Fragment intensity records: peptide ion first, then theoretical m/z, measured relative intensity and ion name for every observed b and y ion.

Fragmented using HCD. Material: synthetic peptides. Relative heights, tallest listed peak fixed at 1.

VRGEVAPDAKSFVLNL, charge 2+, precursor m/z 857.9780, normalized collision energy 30
612.346=1.00 b6
824.426=0.68 b8
895.463=0.46 b9
541.309=0.35 b5
1023.558=0.32 b10
735.409=0.30 b14++
792.431=0.27 b15++
678.867=0.25 b13++
629.333=0.24 b12++
555.799=0.22 b11++
246.145=0.18 y2
442.241=0.15 b4
1356.727=0.12 b13
359.229=0.10 y3
891.530=0.09 y8
1257.659=0.09 b12
256.177=0.08 b2
512.283=0.07 b10++
1110.590=0.07 b11
1103.609=0.06 y10
1469.811=0.05 b14
820.493=0.04 y7
458.297=0.03 y4
709.399=0.03 b7
132.102=0.02 y1
448.235=0.02 b9++
692.398=0.02 y6
1174.647=0.02 y11
412.717=0.01 b8++
503.782=0.01 y9++
1459.779=0.01 y14

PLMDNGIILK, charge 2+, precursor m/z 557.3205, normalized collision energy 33
903.497=1.00 y8
211.144=0.57 b2
1016.581=0.50 y9
772.456=0.34 y7
260.197=0.29 y2
147.113=0.28 y1
373.281=0.26 y3
657.429=0.18 y6
741.360=0.17 b7
457.212=0.14 b4
628.276=0.13 b6
854.444=0.10 b8
543.386=0.07 y5
342.185=0.05 b3
486.365=0.02 y4

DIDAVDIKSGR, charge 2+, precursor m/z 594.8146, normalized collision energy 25
675.378=1.00 y6
960.511=0.81 y9
480.759=0.75 y9++
415.182=0.57 b4
774.447=0.51 y7
344.145=0.47 b3
423.246=0.42 y8++
560.352=0.34 y5
229.118=0.29 b2
845.484=0.28 y8
447.267=0.26 y4
537.301=0.23 y10++
319.172=0.18 y3
514.251=0.18 b5
629.278=0.15 b6
387.727=0.11 y7++
175.119=0.08 y1
742.362=0.06 b7
232.140=0.04 y2
338.193=0.04 y6++
957.489=0.02 b9

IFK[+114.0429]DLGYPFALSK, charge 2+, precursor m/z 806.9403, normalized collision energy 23
676.864=1.00 y11++
750.398=0.71 y12++
1110.583=0.68 y10
882.472=0.66 y8
662.387=0.65 y6
951.493=0.55 b7
731.409=0.41 b5
503.298=0.38 b3
995.556=0.33 y9
234.145=0.27 y2
347.229=0.19 y3
788.430=0.17 b6
261.160=0.15 b2
1379.736=0.15 b11
825.451=0.13 y7
418.266=0.11 y4
1352.721=0.11 y11
618.325=0.10 b4

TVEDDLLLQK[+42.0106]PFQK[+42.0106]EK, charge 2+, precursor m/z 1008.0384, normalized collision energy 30
818.441=1.00 y6
988.546=0.46 y7
1229.689=0.41 y9
1116.605=0.23 y8
446.261=0.17 y3
673.304=0.16 b6
1342.773=0.16 y10
201.123=0.15 b2
786.388=0.14 b7
560.220=0.08 b5
1197.636=0.06 b10
574.320=0.05 y4
147.113=0.04 y1

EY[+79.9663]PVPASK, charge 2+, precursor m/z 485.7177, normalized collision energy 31
402.235=1.00 y4
598.356=0.22 y6
234.145=0.17 y2
305.182=0.09 y3
373.080=0.07 b2
147.113=0.04 y1
299.682=0.04 y6++
501.303=0.04 y5
569.201=0.01 b4

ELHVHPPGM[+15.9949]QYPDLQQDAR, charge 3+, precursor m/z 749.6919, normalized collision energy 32
942.464=1.00 y8
730.384=0.24 y6
246.156=0.21 y2
816.378=0.19 y14++
571.774=0.17 b10++
471.736=0.16 y8++
616.320=0.16 b5
380.193=0.15 b3
617.300=0.13 y5
845.411=0.11 y7
507.745=0.09 b9++
1105.527=0.09 y9
479.261=0.08 b4
489.242=0.06 y4
1014.483=0.06 b9
175.119=0.04 y1
553.267=0.04 y9++
653.306=0.04 b11++
1142.541=0.04 b10
361.183=0.03 y3
884.907=0.03 y15++
1305.604=0.03 b11
243.134=0.02 b2
357.190=0.02 b6++
434.227=0.02 b8++
713.373=0.02 b6
759.346=0.02 b13++
767.851=0.02 y13++
1233.586=0.02 y10
867.447=0.01 b8
934.441=0.01 y16++

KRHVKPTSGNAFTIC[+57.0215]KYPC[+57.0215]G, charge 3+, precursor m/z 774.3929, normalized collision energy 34
333.123=1.00 y3
236.070=0.36 y2
649.426=0.36 b5
588.833=0.21 b11++
521.331=0.18 b4
496.186=0.15 y4
712.891=0.15 b13++
662.368=0.14 b12++
553.315=0.09 b10++
769.434=0.09 b14++
784.312=0.09 y6
849.449=0.07 b15++
913.496=0.07 b16++
995.028=0.07 b17++
998.443=0.07 y8
285.203=0.06 b2
624.281=0.05 y5
496.293=0.04 b9++
897.396=0.04 y7
325.216=0.03 b5++
467.783=0.03 b8++
422.262=0.02 b3
424.267=0.02 b7++